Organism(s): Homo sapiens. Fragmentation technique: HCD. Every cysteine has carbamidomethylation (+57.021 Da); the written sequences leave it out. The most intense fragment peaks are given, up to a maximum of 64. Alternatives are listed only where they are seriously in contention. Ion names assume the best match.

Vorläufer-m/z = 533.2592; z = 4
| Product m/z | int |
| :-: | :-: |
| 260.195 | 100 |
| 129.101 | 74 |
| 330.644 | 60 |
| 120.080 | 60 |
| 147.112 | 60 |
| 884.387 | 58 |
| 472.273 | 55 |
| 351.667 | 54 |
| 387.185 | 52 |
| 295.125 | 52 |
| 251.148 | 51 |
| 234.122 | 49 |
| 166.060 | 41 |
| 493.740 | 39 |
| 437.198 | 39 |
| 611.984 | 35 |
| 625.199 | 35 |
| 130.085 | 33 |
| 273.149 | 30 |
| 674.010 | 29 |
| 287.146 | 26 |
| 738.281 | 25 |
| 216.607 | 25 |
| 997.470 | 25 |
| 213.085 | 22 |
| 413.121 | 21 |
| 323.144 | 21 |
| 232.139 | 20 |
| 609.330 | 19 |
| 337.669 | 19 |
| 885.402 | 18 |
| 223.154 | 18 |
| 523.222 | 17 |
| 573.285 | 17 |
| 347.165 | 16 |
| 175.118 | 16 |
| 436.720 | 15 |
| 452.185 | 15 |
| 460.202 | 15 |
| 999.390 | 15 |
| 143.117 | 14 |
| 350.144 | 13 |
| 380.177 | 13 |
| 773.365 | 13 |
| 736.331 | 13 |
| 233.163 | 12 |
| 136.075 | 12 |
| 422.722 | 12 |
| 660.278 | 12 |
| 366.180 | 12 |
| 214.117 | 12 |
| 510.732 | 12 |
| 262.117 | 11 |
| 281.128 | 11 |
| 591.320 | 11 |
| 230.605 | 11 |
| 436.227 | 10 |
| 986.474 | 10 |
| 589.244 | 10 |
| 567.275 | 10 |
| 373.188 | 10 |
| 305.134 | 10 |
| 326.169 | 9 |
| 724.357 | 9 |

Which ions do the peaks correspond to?
147.11 [y1]; 260.20 [y2]; 472.27 [y4]; 609.33 [y5]; 724.36 [y6]; 884.39 [y7]; 997.47 [y8]; 251.15 [b2]; 436.23 [b4]; 573.29 [b5]; 287.15 [b5^2]; 351.67 [b6^2]; 773.37 [b7]; 387.19 [b7^2]; 436.72 [b8^2]; 986.47 [b9]; 493.74 [b9^2]; 567.28 [b10^2]; 129.10 [y1-18]; 130.09 [y1-17]; 591.32 [y5-18]; 223.15 [a2]; 213.09 [int. PD]; 214.12 [int. VN]; 234.12 [int. NF-28]; 262.12 [int. NF]; 323.14 [int. HGQ]; 326.17 [int. PDI]; 350.14 [int. DHP]; 413.12 [int. CDH]; 452.19 [int. GQHE]; 460.20 [int. HGQH]; 120.08 [imm. F]

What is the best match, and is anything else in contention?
{"IHGQHEAVNFICDHPDIK": "almost certain, 99%"}

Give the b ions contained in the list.
b2, b4, b5, b6, b7, b8, b9 and b10.